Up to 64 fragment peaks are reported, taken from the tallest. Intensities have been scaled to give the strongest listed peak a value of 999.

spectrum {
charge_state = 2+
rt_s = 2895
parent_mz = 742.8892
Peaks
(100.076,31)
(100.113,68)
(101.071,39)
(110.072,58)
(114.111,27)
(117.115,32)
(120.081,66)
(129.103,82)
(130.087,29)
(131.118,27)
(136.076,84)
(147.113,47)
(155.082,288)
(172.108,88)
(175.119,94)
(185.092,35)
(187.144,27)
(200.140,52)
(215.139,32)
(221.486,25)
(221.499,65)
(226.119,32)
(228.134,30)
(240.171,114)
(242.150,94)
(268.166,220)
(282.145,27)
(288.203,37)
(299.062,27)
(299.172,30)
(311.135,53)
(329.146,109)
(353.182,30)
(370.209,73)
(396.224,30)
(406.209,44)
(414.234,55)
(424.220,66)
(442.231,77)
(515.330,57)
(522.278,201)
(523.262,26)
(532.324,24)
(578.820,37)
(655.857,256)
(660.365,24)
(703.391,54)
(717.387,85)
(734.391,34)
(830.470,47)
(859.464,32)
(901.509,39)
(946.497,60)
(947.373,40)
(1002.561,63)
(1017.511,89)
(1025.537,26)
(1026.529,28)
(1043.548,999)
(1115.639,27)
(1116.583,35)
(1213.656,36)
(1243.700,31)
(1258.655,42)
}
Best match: SSPGLPSTQDNLIR [0.99]
Chemical formula: C62H105N19O23; Mass error: +0.5 ppm; Share of listed intensity explained: 60%; Bonds covered: 9 of 13; From protein: Protein transport protein Sec24B (SEC24B, O95487); Taxon: Homo sapiens; Observed mass: 1483.764 Da; Order taken from the database: T8-D10, N11-L12
Fragment assignments: y9 at 1043.548; internal-PG at 155.082; y12^2 at 655.857; internal-PGL at 268.166; y9^2 at 522.278; b4 at 329.146; y1 at 175.119; b5 at 442.231; b5-H2O at 424.220; y8 at 946.497; y4 at 515.330; a5 at 414.234; b4-H2O at 311.135; internal-NL-CO at 200.140; imm. Q at 101.071; y2 at 288.203; y10^2 at 578.820; y11 at 1213.656; internal-SP at 185.092; y7 at 859.464; internal-NL at 228.134; y9-NH3 at 1026.529; y9-H2O at 1025.537

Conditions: The biological material was derived from Homo sapiens. Sample details: material: kidney tissue; method: LC-MS/MS, Q Exactive HF. Ion dissociation was performed by HCD.